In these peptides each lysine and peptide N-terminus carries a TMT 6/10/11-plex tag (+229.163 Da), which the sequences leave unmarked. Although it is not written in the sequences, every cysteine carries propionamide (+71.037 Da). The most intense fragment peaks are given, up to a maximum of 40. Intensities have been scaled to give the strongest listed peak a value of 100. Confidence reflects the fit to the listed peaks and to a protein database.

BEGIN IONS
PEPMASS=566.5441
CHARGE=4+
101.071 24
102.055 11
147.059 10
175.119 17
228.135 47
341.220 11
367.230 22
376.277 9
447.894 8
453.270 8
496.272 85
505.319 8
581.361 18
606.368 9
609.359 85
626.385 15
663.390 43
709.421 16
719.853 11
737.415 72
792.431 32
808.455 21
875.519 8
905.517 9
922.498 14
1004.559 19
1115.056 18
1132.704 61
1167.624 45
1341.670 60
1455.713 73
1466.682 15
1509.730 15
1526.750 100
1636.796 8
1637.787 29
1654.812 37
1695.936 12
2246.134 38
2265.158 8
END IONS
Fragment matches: Imm-Q at 101.07, Imm-E at 102.06, y1 at 175.12, b1 at 367.23, y8^3 at 447.89, b2 at 496.27, a3 at 581.36, b3 at 609.36, a4 at 709.42, y9-17^2 at 719.85, b4 at 737.42, b5 at 808.46, y5 at 875.52, b6 at 922.50, y6 at 1004.56, y7 at 1167.62, y8 at 1341.67, y9 at 1455.71, y10-17 at 1509.73, y10 at 1526.75, y11-18 at 1636.80, y11-17 at 1637.79, y11 at 1654.81
Peptide call: HELQANCYEEVKDR (confident, 99%)
Molecular formula: C91[13C]8H157N25[15N]2O31S
Calculated mass: 2262.1469 Da
Matched intensity: 69%
Bonds covered: 10 of 13
Taxon: Mus musculus
Measured neutral mass: 2262.147 Da
Residues whose order the peaks leave open: E10-D13

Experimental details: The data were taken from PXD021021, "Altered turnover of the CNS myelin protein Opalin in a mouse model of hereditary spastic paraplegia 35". The sample derives from Mus musculus. Experimental condition: material: brain myelin; mixed conditions: wild type and FA2H knockout at 6, 13 and 17 months. The protease here was trypsin. Mass spectrometer: LTQ Orbitrap Velos. The software merged each recognised isotope cluster into one peak at charge 1.